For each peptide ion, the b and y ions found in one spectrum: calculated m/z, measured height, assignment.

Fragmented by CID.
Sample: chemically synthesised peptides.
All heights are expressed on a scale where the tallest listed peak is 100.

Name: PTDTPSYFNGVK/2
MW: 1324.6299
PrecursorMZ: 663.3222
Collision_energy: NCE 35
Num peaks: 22
199.108 4 b2
303.203 2 y3
314.135 17 b3
415.182 28 b4
417.246 3 y4
456.235 3 y8^2+
506.759 2 y9^2+
512.235 4 b5
564.314 9 y5
599.267 3 b6
614.796 2 y11^2+
727.377 5 y6
762.330 3 b7
814.409 7 y7
909.399 2 b8
911.462 100 y8
1012.510 18 y9
1023.442 1 b9
1080.463 1 b10
1127.537 34 y10
1179.532 3 b11
1228.584 9 y11

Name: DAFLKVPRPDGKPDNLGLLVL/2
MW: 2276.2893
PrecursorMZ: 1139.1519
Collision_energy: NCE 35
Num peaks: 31
334.140 4 b3
447.224 6 b4
575.319 3 b5
674.387 22 b6
675.885 8 y13^2+
741.487 2 y7
768.912 1 b14^2+
825.934 1 b15^2+
851.996 1 y16^2+
882.476 7 b16^2+
910.986 5 b17^2+
916.044 3 y17^2+
927.541 7 b8
953.567 10 y9
967.528 11 b18^2+
972.586 5 y18^2+
1024.070 22 b19^2+
1024.594 49 b9
1046.120 2 y19^2+
1073.605 100 b20^2+
1081.662 29 y10
1139.621 3 b10
1196.642 1 b11
1324.737 15 b12
1350.763 3 y13
1421.790 1 b13
1536.817 17 b14
1603.917 25 y15
1650.860 2 b15
1702.985 7 y16
1831.080 1 y17

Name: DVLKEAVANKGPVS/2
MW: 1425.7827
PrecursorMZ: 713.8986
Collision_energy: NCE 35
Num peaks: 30
215.103 6 b2
302.171 7 y3
328.187 10 b3
336.687 6 y7^2+
359.193 15 y4
413.737 6 b8^2+
456.282 11 b4
486.261 2 y10^2+
487.287 16 y5
534.806 4 b10^2+
550.309 44 y11^2+
563.317 4 b11^2+
585.324 30 b5
601.330 29 y6
606.851 30 y12^2+
611.843 9 b12^2+
656.361 72 b6
661.377 100 b13^2+
672.367 76 y7
755.430 58 b7
771.436 40 y8
826.467 29 b8
842.473 52 y9
940.510 16 b9
971.516 65 y10
1068.605 34 b10
1099.611 15 y11
1125.626 18 b11
1212.695 3 y12
1222.679 2 b12

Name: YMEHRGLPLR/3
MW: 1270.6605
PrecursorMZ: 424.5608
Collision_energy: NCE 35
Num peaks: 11
175.119 3 y1
295.111 5 b2
356.235 5 y6^2+
359.160 3 b5^2+
385.256 13 y3
387.671 2 b6^2+
444.213 11 b7^2+
489.286 100 y8^2+
549.282 1 b9^2+
554.806 28 y9^2+
555.361 26 y5

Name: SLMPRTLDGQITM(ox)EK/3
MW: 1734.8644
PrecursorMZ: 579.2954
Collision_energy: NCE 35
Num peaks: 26
201.123 9 b2
319.165 1 y5^2+
332.164 5 b3
400.228 1 b7^2+
411.705 2 y7^2+
423.191 3 y3
457.742 1 b8^2+
469.218 2 y8^2+
486.253 4 b9^2+
524.238 15 y4
525.760 4 y9^2+
550.282 10 b10^2+
606.824 8 b11^2+
637.323 10 y5
654.335 1 y11^2+
657.348 3 b12^2+
702.861 100 y12^2+
730.865 1 b13^2+
765.381 1 y6
768.381 92 y13^2+
799.449 1 b7
822.403 2 y7
824.923 1 y14^2+
914.476 2 b8
937.430 3 y8
1099.556 2 b10

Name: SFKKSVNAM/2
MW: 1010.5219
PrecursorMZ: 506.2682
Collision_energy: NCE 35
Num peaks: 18
150.058 8 y1
221.095 18 y2
235.108 32 b2
335.138 15 y3
363.203 5 b3
389.218 59 y7^2+
396.224 18 b7^2+
431.743 67 b8^2+
434.207 9 y4
462.752 37 y8^2+
491.298 47 b4
521.239 3 y5
578.330 9 b5
649.334 71 y6
677.398 29 b6
777.429 100 y7
791.441 33 b7
862.478 15 b8

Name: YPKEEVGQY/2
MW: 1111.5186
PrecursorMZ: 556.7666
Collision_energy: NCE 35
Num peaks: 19
182.081 25 y1
261.123 13 b2
310.140 9 y2
367.161 17 y3
373.690 2 b6^2+
389.218 9 b3
402.200 4 b7^2+
426.709 2 y7^2+
466.230 100 y4
475.235 61 y8^2+
518.261 6 b4
595.272 2 y5
647.304 28 b5
724.315 5 y6
746.372 92 b6
803.393 35 b7
852.410 37 y7
931.452 77 b8
949.463 22 y8

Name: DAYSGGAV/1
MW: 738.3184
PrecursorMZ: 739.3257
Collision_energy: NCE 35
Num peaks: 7
350.135 2 b3
390.198 11 y5
437.167 5 b4
494.188 4 b5
551.210 12 b6
553.262 13 y6
622.247 100 b7

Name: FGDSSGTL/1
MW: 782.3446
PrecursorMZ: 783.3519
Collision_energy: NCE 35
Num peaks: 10
290.171 1 y3
320.124 13 b3
377.203 6 y4
407.156 9 b4
464.235 10 y5
494.188 23 b5
551.210 22 b6
579.262 21 y6
636.284 9 y7
652.257 100 b7

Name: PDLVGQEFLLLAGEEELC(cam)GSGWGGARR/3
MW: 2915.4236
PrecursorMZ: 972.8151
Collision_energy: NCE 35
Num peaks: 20
326.171 5 b3
425.239 3 b4
610.320 2 b6
739.362 2 b7
810.863 9 y15^2+
846.433 7 y8
886.430 2 b8
903.454 9 y9
959.465 8 y18^2+
1016.007 7 y19^2+
1089.542 14 y20^2+
1112.599 2 b10
1154.063 18 y21^2+
1218.092 12 y22^2+
1225.683 2 b11
1246.603 100 y23^2+
1296.720 31 b12
1352.679 11 y25^2+
1353.741 8 b13
1410.193 5 y26^2+

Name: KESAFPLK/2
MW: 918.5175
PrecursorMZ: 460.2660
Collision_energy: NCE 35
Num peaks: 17
147.113 11 y1
258.145 6 b2
260.197 4 y2
330.671 4 b6^2+
331.697 4 y6^2+
345.177 6 b3
357.250 25 y3
387.213 11 b7^2+
396.219 3 y7^2+
416.214 4 b4
504.318 7 y4
563.282 19 b5
575.355 6 y5
660.335 3 b6
662.387 69 y6
773.419 43 b7
791.430 100 y7

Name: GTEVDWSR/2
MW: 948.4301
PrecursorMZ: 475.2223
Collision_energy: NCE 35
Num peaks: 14
159.076 12 b2
175.119 7 y1
262.151 28 y2
288.119 23 b3
387.187 53 b4
396.188 42 y6^2+
446.712 5 y7^2+
448.230 33 y3
502.214 21 b5
563.257 100 y4
662.326 77 y5
688.294 16 b6
775.326 7 b7
791.368 53 y6

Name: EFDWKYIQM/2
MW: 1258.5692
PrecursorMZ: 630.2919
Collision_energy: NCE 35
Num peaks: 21
277.118 15 b2
278.117 58 y2
341.683 2 y5^2+
391.201 15 y3
392.145 10 b3
434.723 8 y6^2+
435.195 4 b6^2+
491.737 23 b7^2+
492.236 17 y7^2+
554.264 40 y4
555.766 100 b8^2+
565.771 52 y8^2+
578.225 38 b4
682.359 75 y5
706.320 12 b5
868.439 25 y6
869.383 23 b6
982.467 73 b7
983.466 69 y7
1110.526 40 b8
1130.534 2 y8

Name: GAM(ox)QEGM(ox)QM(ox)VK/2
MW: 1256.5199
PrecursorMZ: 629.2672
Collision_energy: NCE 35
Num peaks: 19
246.181 6 y2
276.101 14 b3
393.217 11 y3
404.160 8 b4
491.720 4 y8^2+
521.275 19 y4
533.202 44 b5
565.238 100 y9^2+
590.224 7 b6
600.757 6 y10^2+
668.311 7 y5
725.332 80 y6
737.259 9 b7
854.375 28 y7
865.318 9 b8
982.433 32 y8
1012.353 11 b9
1111.422 31 b10
1129.469 2 y9